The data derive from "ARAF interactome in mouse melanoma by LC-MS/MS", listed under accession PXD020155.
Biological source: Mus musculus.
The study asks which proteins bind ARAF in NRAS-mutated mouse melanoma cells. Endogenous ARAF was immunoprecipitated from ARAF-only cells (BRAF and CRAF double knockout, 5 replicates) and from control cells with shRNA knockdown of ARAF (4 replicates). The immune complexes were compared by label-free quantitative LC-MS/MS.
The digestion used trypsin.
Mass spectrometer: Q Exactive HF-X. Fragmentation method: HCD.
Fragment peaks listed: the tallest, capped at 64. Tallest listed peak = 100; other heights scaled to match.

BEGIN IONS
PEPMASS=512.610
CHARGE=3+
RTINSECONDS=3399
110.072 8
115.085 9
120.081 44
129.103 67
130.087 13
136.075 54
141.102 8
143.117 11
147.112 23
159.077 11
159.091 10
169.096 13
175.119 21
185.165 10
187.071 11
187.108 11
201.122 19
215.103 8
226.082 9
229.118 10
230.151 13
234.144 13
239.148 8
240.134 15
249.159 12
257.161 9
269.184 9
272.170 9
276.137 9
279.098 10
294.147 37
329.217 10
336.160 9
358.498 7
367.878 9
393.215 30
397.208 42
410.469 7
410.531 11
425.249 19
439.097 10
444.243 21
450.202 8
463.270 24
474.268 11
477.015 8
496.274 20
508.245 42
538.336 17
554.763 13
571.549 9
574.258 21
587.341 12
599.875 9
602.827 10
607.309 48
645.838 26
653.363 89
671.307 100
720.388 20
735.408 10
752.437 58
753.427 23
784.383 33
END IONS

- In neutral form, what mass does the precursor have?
  1534.808 Da, where the mass equals 3 times (m/z − 1.00728).

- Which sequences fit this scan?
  {"KQPALDVLYDVM[Oxidation]K": "confident, 99%"}

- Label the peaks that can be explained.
  671.31 y5 | 653.36 b6 | 129.10 y1-H2O | 752.44 b7 | 136.08 immonium Y | 607.31 y5-CH4SO | 120.08 b2-H2O++ | 508.25 y4 | 397.21 internal-PALD | 294.15 y2 | 784.38 y6 | 393.22 y3 | 147.11 y1 | 444.24 y4-CH4SO | 496.27 internal-PALDV | 201.12 internal-LD-CO | 425.25 b4 | 538.34 b5 | 240.13 b2-NH3 | 230.15 y2-CH4SO | 130.09 y1-NH3 | 169.10 b3-NH3++ | 187.11 internal-DV-CO | 229.12 internal-LD | 735.41 b7-NH3 | 279.10 internal-YD | 329.22 y3-CH4SO | 336.16 y5++ | 257.16 b2 | 276.14 y2-H2O | 215.10 internal-DV | 239.15 b2-H2O

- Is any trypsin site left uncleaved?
  1 missed, following K1.

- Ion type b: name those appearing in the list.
  b2, b4, b5, b6 and b7.

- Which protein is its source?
  Eukaryotic translation initiation factor 3 subunit A (Eif3a, P23116), residues 24 to 36.

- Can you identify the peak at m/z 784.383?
  m/z 784.383 represents y6, namely the last 6 residues (LYDVMK), charge 1+.